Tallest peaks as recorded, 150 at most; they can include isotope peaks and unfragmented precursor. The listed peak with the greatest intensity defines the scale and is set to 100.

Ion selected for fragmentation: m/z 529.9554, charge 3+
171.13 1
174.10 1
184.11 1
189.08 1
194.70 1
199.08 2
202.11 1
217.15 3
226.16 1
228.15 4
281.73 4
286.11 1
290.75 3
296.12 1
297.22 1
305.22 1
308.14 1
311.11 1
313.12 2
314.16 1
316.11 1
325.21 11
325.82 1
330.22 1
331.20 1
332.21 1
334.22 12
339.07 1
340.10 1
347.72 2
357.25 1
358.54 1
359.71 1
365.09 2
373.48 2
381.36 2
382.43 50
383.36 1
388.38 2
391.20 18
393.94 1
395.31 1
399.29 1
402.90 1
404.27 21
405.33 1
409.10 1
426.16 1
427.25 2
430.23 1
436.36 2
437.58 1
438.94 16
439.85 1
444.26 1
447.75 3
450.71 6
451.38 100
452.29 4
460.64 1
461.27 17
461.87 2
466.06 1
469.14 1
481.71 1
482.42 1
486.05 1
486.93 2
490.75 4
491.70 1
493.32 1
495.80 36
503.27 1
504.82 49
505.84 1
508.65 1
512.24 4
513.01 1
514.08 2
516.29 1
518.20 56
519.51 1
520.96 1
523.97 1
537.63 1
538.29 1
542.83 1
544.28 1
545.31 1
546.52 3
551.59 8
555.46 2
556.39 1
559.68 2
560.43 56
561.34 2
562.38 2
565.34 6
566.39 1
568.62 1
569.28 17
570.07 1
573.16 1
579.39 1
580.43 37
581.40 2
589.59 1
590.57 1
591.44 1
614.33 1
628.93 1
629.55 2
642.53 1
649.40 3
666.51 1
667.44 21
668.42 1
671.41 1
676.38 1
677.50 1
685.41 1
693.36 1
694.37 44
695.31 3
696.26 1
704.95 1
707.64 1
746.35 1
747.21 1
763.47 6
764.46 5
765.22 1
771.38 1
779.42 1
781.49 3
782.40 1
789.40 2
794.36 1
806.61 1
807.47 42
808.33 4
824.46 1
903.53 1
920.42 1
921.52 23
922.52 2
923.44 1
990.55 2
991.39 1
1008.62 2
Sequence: [TMTpro]-MEELNSEK[TMTpro]
Chance of being right: 99%
Formula: C55[13C]14H116N12[15N]4O23S; Explained intensity: 75%; Backbone bonds with an ion: 7 of 7; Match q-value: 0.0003; Organism: Homo sapiens; Measured neutral mass: 1586.844 Da; Order not shown by the fragments: none
Ions assigned: 290.75 [y2++], 334.22 [y3++], 382.43 [y4-H2O++], 391.20 [y4++], 404.27 [b4++], 436.36 [b1], 438.94 [y5-H2O++], 447.75 [y5++], 451.38 [y1], 461.27 [b5++], 495.80 [b6-H2O++], 504.82 [b6++], 512.24 [y6++], 560.43 [b7-H2O++], 565.34 [b2], 566.39 [b2 M+1], 569.28 [b7++], 580.43 [y2], 581.40 [y2 M+1], 649.40 [y3-H2O], 667.44 [y3], 668.42 [y3 M+1], 694.37 [b3], 695.31 [b3 M+1], 763.47 [y4-H2O], 781.49 [y4], 782.40 [y4 M+1], 807.47 [b4], 808.33 [b4 M+1], 921.52 [b5], 922.52 [b5 M+1]

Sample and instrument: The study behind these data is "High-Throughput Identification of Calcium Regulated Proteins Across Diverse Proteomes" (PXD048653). The sample under study is from Homo sapiens. The sample: strain: HEK293T; material: cell lysate, soluble fraction after heating; treatment: thermal gradient 42-62 °C (PISA); fraction: 2. The peptides result from digestion with trypsin. Data were collected with CID fragmentation on Orbitrap Eclipse. MS2 resolution: low (0.5 m/z tolerance).